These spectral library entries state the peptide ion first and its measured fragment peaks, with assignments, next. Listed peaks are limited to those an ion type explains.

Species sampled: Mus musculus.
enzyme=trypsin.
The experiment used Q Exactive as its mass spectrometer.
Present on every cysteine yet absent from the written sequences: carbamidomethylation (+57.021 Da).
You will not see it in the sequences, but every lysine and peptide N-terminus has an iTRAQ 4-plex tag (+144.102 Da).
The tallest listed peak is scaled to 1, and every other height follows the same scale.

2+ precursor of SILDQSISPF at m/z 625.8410
mz 120.081 intens 0.267 F immonium / mz 145.109 intens 0.161 cleaved tag / mz 157.097 intens 0.134 int SP-CO / mz 166.086 intens 0.064 y1 /
mz 173.128 intens 0.048 int SI-CO / mz 183.113 intens 0.115 int SI-H2O / mz 185.092 intens 0.123 int SP / mz 201.124 intens 0.068 int SI /
mz 232.140 intens 0.111 b1 / mz 263.139 intens 1.000 y2 / mz 317.231 intens 0.048 a2 / mz 345.225 intens 0.237 b2 /
mz 350.170 intens 0.147 y3 / mz 430.316 intens 0.071 a3 / mz 458.310 intens 0.195 b3 / mz 573.336 intens 0.545 b4 /
mz 673.400 intens 0.082 a5 / mz 701.394 intens 0.212 b5 / mz 760.430 intens 0.052 a6 / mz 770.416 intens 0.325 b6-H2O /
mz 788.428 intens 0.214 b6 / mz 883.499 intens 0.061 b7-H2O / mz 970.527 intens 0.044 b8-H2O
Assignment confidence: 0.99